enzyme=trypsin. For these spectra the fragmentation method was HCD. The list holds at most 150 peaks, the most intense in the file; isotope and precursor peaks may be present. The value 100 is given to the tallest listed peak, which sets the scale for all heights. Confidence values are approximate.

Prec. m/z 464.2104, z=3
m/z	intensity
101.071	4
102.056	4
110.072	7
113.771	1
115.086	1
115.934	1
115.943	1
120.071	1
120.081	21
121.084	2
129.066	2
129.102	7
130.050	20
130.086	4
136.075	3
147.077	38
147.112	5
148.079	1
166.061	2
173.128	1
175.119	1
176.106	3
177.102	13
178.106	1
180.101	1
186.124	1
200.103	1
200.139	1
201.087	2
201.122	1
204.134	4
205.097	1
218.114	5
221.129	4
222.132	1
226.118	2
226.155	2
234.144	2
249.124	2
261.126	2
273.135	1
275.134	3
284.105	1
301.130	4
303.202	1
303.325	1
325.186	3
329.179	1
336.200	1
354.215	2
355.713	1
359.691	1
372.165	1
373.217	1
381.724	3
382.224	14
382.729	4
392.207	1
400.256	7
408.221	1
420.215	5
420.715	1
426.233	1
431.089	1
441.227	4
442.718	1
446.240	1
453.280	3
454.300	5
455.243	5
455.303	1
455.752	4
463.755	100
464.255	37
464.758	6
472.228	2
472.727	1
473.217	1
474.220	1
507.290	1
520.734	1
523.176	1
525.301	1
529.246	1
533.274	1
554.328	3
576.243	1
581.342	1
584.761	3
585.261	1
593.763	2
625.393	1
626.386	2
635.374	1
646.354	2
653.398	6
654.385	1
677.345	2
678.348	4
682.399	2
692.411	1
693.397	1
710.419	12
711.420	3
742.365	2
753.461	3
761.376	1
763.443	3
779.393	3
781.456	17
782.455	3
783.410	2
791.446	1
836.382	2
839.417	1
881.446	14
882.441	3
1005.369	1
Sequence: GFENC(cam)HINNASK
Probability: 0.99
Mods: carbamidomethylation on C5
Elemental formula: C57H87N19O20S
Calculated monoisotopic mass: 1389.6095 Da
Precursor mass error: -0.1 ppm
Intensity explained: 16%
Bond coverage: 8 of 11
Measured neutral mass: 1389.609 Da
Fragment matches: 102.06 immonium E; 110.07 immonium H; 120.08 immonium F; 121.08 immonium F 13C; 129.10 y1-H2O; 130.09 y1-NH3; 147.11 y1; 177.10 a2; 178.11 a2 13C; 205.10 b2; 234.14 y2; 392.21 y7++; 472.23 y8++; 472.73 y8++ 13C; 520.73 y9-NH3++; 529.25 y9++; 533.27 y5; 584.76 y10-H2O++; 585.26 y10-H2O++ 13C; 593.76 y10++; 646.35 y6; 783.41 y7